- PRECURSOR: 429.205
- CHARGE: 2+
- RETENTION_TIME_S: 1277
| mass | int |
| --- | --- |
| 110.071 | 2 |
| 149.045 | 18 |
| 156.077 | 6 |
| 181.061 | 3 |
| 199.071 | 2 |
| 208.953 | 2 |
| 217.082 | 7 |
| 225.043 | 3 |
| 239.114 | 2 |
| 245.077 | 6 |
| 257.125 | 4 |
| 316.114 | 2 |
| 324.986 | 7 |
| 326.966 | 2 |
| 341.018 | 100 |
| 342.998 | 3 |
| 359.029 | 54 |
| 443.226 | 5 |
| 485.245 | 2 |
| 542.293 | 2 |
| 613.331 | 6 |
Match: DEAVSVTH
Estimated confidence: secure, 99%
Could also be: none
Mods: none | Intensity explained: 18% | Protein: Rho guanine nucleotide exchange factor 10-like protein (ARHGEF10L, Q9HCE6) | Organism: Homo sapiens | Measured neutral mass: 856.395 Da | Order not fixed by the main ion series: D1-E2, S5-V6
Explained peaks:
* 156.08 = y1
* 257.13 = y2
* 443.23 = y4
* 542.29 = y5
* 613.33 = y6
* 245.08 = b2
* 316.11 = b3
* 239.11 = y2-H2O
* 217.08 = a2
* 110.07 = imm. H

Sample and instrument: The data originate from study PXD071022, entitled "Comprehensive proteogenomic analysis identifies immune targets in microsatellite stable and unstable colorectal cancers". The sample was taken from Homo sapiens. Conditions of this sample: material: primary tumor tissue (large intestine); clinical group: colorectal adenocarcinoma; extract: HLA class I peptides (W6/32 immunoprecipitation). Keep in mind that nobody digested this sample with a protease before measuring it. The mass spectrometer used for acquisition was Orbitrap Ascend.